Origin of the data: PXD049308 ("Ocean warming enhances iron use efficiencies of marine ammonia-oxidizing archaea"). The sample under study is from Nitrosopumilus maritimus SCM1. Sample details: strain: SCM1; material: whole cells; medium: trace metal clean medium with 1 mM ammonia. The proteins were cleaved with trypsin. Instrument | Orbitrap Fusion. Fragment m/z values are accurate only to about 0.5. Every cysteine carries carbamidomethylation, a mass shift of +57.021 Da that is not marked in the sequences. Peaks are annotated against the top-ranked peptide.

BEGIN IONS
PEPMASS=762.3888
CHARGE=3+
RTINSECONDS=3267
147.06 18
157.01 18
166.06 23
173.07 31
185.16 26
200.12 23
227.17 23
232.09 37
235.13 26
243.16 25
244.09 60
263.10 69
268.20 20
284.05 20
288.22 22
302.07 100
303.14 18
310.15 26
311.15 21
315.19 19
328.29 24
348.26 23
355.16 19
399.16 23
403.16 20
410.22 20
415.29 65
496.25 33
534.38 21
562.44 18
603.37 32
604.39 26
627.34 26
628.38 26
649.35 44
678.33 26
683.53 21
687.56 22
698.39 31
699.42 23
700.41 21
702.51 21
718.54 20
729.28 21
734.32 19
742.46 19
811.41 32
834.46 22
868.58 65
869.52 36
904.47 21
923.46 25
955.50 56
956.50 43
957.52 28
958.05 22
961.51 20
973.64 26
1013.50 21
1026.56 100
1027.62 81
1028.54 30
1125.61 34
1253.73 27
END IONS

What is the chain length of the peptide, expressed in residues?
Number of residues: 22.

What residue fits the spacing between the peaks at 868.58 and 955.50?
That is a gap of 86.92, so it matches serine (S) (residue mass 87.03).

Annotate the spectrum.
147.06,y1
310.15,y2
496.25,y4
627.34,y5
698.39,y6
811.41,y7
868.58,y8
955.50,y9
1026.56,y10
1125.61,y11
1253.73,y12
173.07,b2
302.07,b3
415.29,b4
649.35,b6
904.47,b9
284.05,b3-18
869.52,y8 iso1
956.50,y9 iso1
1027.62,y10 iso1

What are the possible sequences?
DGEIYAIAAQQVASGLAMSVYK - 99%

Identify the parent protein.
Glycosyl hydrolase BNR repeat-containing protein (Nmar_1660, A9A1P1), residues 277 to 298.

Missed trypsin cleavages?
No site was missed.